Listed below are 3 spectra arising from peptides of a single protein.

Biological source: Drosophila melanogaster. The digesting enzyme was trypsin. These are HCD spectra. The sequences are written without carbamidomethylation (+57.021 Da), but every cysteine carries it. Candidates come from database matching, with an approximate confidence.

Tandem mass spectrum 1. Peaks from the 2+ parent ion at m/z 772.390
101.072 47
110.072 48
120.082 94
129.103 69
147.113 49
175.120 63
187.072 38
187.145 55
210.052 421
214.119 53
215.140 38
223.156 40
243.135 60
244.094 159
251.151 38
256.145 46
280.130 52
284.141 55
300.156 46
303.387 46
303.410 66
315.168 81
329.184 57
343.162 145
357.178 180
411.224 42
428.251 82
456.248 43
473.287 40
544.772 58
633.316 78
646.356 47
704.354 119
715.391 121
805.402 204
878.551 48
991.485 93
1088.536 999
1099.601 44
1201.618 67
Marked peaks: 175.120 y1 +R | 473.287 y5 | 633.316 y6 +C | 704.354 y7 +A | 805.402 y8 +T | 991.485 y9 +W | 1088.536 y10 +P | 544.772 y10^2 | 1201.618 y11 +L | 214.119 b3 +VGG | 343.162 b4 +E | 456.248 b5 +L | 129.103 a2 | 315.168 a4 | 428.251 a5 | 187.072 int(GE) | 215.140 int(EL-CO) | 243.135 int(EL) | 244.094 int(GGE) | 256.145 int(PW-CO) | 284.141 int(PW) | 300.156 int(GEL) | 357.178 int(GGEL)
Interpretation: VGGELPWTACGLAGR - very strong, 99%

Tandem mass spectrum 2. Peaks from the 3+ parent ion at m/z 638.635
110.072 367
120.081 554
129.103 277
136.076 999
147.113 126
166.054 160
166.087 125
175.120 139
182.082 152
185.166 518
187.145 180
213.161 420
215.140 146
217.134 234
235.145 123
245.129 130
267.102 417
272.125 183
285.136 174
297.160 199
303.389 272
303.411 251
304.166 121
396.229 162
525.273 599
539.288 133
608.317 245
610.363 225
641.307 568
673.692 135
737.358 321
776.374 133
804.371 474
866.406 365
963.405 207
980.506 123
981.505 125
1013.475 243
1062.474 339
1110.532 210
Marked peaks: 175.120 y1 +R | 608.317 y5 | 737.358 y6 +E | 866.406 y7 +E | 1013.475 y8 +F | 1110.532 y9 +P | 285.136 b2 +HF | 641.307 b5 +EIN | 804.371 b6 +Y | 776.374 a6 | 217.134 int(PF-CO) | 245.129 int(PF) | 110.072 immonium H | 120.081 immonium F | 136.076 immonium Y
Interpretation: HFEINYPFEEFQTGR - very strong, 99%

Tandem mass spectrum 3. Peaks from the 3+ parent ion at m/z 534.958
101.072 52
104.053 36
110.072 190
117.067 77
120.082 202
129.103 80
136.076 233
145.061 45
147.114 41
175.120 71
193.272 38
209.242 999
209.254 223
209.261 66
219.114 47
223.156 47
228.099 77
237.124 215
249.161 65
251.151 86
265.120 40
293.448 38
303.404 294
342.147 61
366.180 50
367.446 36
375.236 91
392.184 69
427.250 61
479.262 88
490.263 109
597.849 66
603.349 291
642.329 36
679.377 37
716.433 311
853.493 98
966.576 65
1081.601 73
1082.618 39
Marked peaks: 175.120 y1 +R | 375.236 y3 +IS | 490.263 y4 +D | 603.349 y5 +L | 716.433 y6 +I | 853.493 y7 +H | 427.250 y7^2 | 966.576 y8 +L | 1081.601 y9 +D | 597.849 y10^2 +L | 679.377 y11^2 +Y | 145.061 b2 +GS | 237.124 y4-NH3^2 | 228.099 b3-H2O | 117.067 a2 | 223.156 int(LH-CO) | 251.151 int(LH) | 265.120 int(TY) | 366.180 int(DLH) | 392.184 int(YLD) | 479.262 int(LDLH) | 110.072 immonium H | 136.076 immonium Y
Interpretation: GSTYLDLHILDISR - very strong, 99%

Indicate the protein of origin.
RE39339p (Pdpr, Q8MQN6).

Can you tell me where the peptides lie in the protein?
VGGELPWTACGLAGR (104-118), GSTYLDLHILDISR (433-446), HFEINYPFEEFQTGR (468-482).

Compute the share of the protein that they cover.
5% of the sequence (44 out of 939 residues).